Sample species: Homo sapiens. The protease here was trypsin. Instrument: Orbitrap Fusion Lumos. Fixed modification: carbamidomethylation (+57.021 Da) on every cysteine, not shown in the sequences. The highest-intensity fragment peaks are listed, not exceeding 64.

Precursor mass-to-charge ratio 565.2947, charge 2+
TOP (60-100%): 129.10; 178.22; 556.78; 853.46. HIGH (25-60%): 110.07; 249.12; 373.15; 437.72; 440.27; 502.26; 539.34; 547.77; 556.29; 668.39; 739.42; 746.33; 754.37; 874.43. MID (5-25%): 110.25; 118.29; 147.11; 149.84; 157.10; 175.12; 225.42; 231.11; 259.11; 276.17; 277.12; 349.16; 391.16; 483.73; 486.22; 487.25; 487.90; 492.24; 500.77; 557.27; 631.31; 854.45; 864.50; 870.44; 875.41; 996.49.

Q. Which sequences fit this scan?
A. GVVKDEPETR
Confidence in the match: 99%

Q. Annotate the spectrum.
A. a2 = 129.10 | b2 = 157.10 | y1 = 175.12 | y2 = 276.17 | y7++ = 437.72 | y8++ = 487.25 | y4 = 502.26 | parent-H2O++ = 556.29 | parent-NH3++ = 556.78 | y5 = 631.31 | y6 = 746.33 | y7 = 874.43

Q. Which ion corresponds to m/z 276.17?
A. Peak m/z 276.17 -> y2: the last 2 residues (TR), charge 1+.

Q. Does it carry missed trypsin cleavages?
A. Yes; the enzyme missed 1, after K4.

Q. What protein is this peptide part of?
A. Insulin-like growth factor 1 receptor (IGF1R, P08069), residues 1020 to 1029.

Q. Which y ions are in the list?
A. y1, y2, y4, y5, y6, y7 and y8.